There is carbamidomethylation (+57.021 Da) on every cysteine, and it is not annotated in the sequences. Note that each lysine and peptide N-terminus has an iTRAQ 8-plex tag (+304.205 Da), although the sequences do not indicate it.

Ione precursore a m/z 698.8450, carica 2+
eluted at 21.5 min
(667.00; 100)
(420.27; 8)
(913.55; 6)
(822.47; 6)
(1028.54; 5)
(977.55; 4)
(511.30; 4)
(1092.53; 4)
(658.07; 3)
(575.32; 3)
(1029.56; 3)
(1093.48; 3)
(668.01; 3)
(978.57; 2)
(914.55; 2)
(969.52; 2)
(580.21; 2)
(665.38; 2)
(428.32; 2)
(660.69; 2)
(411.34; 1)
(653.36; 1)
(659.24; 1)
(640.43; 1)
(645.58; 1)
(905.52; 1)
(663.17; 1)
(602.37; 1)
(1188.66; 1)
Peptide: DCIEM(ox)PGVR
Probability: 0.90
Elemental formula: C50[13C]7H97N16[15N]O19S2
Calculated mass: 1395.6793 Da
Bond coverage: 3 of 8
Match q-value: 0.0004
Fragment assignments: 420.27 -> b1; 575.32 -> y5; 665.38 -> a3; 822.47 -> b4; 969.52 -> b5; 977.55 -> y8; 978.57 -> y8 isotope

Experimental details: Source organism: Rattus rattus. Recorded for this sample: material: INS-1E insulinoma cells; strain: INS-1E. The peptides result from digestion with trypsin. Instrument used: LTQ Orbitrap Velos. Fragmentation used: CID. The fragment scans are low resolution (about ±0.5 m/z).